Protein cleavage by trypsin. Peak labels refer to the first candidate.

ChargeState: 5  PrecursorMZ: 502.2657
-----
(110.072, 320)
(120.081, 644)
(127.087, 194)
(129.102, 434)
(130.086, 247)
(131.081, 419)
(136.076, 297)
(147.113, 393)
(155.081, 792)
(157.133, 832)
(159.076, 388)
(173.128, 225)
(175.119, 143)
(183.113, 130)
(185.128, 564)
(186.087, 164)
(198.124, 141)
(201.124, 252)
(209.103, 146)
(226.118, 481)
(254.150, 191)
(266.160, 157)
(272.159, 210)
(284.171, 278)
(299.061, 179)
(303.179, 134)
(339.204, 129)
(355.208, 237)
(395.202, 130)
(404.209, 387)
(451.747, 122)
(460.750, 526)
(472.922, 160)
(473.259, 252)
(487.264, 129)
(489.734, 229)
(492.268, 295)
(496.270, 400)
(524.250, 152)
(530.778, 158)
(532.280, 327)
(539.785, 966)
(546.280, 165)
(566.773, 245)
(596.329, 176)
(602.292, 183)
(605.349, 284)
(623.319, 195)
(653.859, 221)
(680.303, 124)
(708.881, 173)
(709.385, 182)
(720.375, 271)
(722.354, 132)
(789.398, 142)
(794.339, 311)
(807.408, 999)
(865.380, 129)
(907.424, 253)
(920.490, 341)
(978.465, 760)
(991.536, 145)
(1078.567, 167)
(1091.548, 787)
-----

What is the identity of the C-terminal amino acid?
K = lysine.

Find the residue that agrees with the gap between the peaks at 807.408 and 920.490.
The spacing comes out at 113.082. That corresponds to leucine or isoleucine (L/I), residue mass 113.084.

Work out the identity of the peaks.
807.408 = y7, 539.785 = y10++, 157.133 = a2, 155.081 = internal PG, 1091.548 = b11, 978.465 = b10, 185.128 = b2, 460.750 = y8++, 226.118 = internal PGA, 129.102 = y1-H2O, 131.081 = internal SA-CO, 496.270 = y9++, 147.113 = y1, 159.076 = internal SA, 404.209 = y7++, 920.490 = y8, 110.072 = imm(H), 492.268 = y4, 605.349 = y5, 284.171 = y2, 720.375 = y6, 201.124 = internal LS, 473.259 = y14+++ 13C, 130.086 = y1-NH3, 355.208 = y3, 489.734 = b10++, 173.128 = internal LS-CO, 272.159 = internal ALS, 623.319 = b13++, 127.087 = internal PG-CO, 254.150 = internal ALS-H2O, 709.385 = y14++ 13C, 596.329 = y11++, 708.881 = y14++, 1078.567 = y10, 546.280 = b11++, 186.087 = internal AN, 472.922 = y14+++, 530.778 = y10-H2O++, 266.160 = y2-H2O, 209.103 = internal HA, 991.536 = y9, 789.398 = y7-H2O, 303.179 = y5++, 183.113 = internal LS-H2O, 395.202 = y7-H2O++, 487.264 = y9-H2O++, 339.204 = internal LPGA, 451.747 = y8-H2O++

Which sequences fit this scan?
* LANAAGHLDDLPGALSALSDLHAHK	99%